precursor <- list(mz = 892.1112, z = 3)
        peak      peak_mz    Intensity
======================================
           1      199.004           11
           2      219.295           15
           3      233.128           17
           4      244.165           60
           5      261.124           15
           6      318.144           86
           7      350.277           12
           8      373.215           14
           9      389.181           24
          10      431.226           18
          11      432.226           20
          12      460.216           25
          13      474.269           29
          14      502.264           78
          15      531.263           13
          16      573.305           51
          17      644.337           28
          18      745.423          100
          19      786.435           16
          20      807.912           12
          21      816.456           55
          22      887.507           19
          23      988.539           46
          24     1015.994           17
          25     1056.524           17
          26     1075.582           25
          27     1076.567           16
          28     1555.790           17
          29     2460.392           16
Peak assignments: y2 +PK 244.165, y7 745.423, y7++ 373.215, y8 +A 816.456, y9 +A 887.507, y10 +T 988.539, y11 +S 1075.582, y15 1555.790, y20++ 1015.994, b5 460.216, b6 +I 573.305, b7 +A 644.337, a5 432.226, internal PY-CO 233.128, internal PY 261.124, internal PGY 318.144, internal APGY 389.181, internal PGYI 431.226, internal PGYIA 502.264
Best hit: AAPGYIAPGYGTPYGYSTAAPAYGLPK
Match probability: 90%
Other possibilities: none
Modified residues: none
Elemental formula: C127H180N28O36
Precursor mass error: +0.1 ppm
Matched intensity: 82%
Cleavage: one end was not made by the enzyme

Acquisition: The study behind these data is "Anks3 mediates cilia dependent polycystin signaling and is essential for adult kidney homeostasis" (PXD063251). The sample under study is from Mus musculus. The sample: strain: Pkd1 flox/flox; Pax8rtTA; TetOCre; material: primary kidney cell culture; extract: anti-Anks3 immunoprecipitate, 75 kDa gel band. Protein cleavage by trypsin. The mass spectrometer was Q Exactive Plus.